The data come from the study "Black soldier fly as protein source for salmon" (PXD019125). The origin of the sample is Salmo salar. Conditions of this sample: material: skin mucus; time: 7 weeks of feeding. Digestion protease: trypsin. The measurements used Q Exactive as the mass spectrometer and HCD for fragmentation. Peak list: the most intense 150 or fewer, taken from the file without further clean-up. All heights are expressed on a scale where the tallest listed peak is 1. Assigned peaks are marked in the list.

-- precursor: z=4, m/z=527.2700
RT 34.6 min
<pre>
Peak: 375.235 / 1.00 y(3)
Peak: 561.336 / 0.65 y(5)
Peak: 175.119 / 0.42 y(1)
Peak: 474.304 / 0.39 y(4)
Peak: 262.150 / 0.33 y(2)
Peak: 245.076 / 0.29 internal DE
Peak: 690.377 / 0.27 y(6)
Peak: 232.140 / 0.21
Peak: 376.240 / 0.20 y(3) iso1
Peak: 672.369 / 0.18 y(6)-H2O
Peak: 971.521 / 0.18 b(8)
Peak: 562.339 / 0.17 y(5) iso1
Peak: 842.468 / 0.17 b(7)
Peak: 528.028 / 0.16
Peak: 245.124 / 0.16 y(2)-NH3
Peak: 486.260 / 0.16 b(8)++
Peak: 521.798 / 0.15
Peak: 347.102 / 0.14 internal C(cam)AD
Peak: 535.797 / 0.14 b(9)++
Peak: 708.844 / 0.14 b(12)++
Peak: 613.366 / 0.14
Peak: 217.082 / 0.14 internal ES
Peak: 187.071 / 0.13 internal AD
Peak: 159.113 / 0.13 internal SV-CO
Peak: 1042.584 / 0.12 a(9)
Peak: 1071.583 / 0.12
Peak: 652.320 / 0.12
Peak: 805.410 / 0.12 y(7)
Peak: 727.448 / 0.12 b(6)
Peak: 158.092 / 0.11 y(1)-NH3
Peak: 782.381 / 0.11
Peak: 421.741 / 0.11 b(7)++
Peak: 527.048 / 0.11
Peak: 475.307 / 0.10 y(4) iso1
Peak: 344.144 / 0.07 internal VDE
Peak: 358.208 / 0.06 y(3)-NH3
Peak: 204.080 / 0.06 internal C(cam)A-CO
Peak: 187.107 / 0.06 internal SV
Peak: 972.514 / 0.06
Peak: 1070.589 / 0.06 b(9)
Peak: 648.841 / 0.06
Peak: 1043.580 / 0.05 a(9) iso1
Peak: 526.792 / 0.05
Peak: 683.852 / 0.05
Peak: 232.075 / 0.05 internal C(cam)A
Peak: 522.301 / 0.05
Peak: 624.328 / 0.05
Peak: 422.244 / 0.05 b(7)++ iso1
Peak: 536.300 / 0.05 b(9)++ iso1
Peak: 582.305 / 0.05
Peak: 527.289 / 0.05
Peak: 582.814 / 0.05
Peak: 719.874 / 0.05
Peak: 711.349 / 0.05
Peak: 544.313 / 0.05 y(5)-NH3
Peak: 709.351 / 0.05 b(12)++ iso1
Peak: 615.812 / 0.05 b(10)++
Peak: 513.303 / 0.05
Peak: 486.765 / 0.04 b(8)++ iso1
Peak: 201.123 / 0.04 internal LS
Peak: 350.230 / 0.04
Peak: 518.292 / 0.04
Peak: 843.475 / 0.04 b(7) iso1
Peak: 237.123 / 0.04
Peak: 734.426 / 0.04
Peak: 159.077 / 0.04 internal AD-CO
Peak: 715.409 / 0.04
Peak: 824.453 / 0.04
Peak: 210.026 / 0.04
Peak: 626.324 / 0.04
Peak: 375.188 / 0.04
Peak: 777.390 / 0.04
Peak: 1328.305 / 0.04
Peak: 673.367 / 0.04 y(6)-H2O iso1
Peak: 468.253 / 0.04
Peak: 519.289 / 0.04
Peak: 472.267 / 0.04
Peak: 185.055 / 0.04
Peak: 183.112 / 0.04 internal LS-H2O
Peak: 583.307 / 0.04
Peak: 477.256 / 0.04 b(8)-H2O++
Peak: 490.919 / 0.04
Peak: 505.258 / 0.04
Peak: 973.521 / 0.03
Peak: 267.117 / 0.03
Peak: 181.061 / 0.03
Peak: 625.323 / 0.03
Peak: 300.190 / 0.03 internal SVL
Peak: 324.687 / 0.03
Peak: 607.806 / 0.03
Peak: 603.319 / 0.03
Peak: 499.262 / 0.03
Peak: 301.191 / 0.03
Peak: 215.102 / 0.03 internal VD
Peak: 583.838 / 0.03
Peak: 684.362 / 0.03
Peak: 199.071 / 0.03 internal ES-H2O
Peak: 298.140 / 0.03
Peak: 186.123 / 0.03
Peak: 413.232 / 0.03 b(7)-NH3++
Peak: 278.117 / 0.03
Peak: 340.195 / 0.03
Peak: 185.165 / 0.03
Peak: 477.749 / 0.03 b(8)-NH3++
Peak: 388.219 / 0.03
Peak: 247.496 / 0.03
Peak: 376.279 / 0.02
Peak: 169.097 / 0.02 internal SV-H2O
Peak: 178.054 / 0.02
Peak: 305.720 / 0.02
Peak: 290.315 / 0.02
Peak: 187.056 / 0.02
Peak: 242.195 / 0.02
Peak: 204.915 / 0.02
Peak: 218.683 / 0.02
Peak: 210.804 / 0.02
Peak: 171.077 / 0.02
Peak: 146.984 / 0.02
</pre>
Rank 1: ERKTLVDEVC(cam)ADESVLSR
Confidence: secure, 99%
Lower-ranked matches: none close
PTMs: carbamidomethylation on C10; Monoisotopic mass: 2105.0423 Da; Share of listed intensity explained: 69%; Backbone bonds with an ion: 12 of 17; Precursor neutral mass: 2105.051 Da